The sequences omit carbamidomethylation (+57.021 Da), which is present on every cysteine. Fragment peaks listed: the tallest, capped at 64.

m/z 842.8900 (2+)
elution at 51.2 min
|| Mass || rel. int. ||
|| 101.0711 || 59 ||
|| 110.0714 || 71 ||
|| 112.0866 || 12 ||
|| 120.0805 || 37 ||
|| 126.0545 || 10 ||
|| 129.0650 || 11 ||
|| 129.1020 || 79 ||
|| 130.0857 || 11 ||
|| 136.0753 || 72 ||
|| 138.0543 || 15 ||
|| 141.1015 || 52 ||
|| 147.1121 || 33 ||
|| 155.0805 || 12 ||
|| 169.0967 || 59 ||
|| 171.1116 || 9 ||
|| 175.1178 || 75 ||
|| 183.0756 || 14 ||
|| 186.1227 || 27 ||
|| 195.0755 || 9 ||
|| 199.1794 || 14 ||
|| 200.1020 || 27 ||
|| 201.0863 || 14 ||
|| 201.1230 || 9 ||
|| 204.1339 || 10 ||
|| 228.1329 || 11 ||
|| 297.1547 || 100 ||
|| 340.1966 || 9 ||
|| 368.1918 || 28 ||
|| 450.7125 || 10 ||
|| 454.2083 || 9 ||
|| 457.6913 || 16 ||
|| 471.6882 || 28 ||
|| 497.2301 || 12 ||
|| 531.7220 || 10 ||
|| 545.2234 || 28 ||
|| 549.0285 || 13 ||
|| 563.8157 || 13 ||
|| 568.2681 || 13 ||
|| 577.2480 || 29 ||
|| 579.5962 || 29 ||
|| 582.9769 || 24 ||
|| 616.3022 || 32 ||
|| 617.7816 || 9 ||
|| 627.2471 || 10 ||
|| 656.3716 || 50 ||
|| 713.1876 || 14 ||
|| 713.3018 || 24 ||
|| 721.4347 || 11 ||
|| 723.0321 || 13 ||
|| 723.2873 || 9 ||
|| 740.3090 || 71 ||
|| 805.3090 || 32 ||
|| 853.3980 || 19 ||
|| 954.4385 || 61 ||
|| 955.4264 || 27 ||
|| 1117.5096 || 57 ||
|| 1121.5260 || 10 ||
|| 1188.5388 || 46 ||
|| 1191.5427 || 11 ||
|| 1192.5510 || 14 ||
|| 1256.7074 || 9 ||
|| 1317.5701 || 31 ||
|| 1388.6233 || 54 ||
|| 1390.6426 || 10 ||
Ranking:
1. PAQAEAYTIYCQNR (prob. 0.99)
Mods: only the fixed ones
Chemical formula: C72H109N21O24S
Theoretical neutral mass: 1683.7675 Da
Precursor error: -1.2 ppm
Protein match: SUMO-conjugating enzyme UBC9 (UBE2I, P63279)
Position in protein: 128-141
Protein's organism: Homo sapiens
Measured neutral mass: 1683.765 Da
Order not fixed by the main ion series: P1-A2, C11-N13
Fragment assignments: 101.0711 -> immonium Q | 112.0866 -> immonium R-17 | 136.0753 -> immonium Y | 141.1015 -> a2 | 169.0967 -> b2 | 175.1178 -> y1 | 183.0756 -> internal AE-18 | 200.1020 -> internal AQ | 201.0863 -> internal AE | 297.1547 -> b3 | 340.1966 -> a4 | 368.1918 -> b4 | 497.2301 -> b5 | 568.2681 -> b6 | 577.2480 -> y4 | 723.2873 -> y5-17 | 740.3090 -> y5 | 853.3980 -> y6 | 954.4385 -> y7 | 1117.5096 -> y8 | 1188.5388 -> y9 | 1317.5701 -> y10 | 1388.6233 -> y11

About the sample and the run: This one is from Homo sapiens. Sample conditions: material: peripheral blood mononuclear cells; treatment: inflammatory stimulation; extract: cytoplasmic protein fraction; method: Q Exactive, shotgun LC-MS/MS. MS2 fragmentation method: HCD.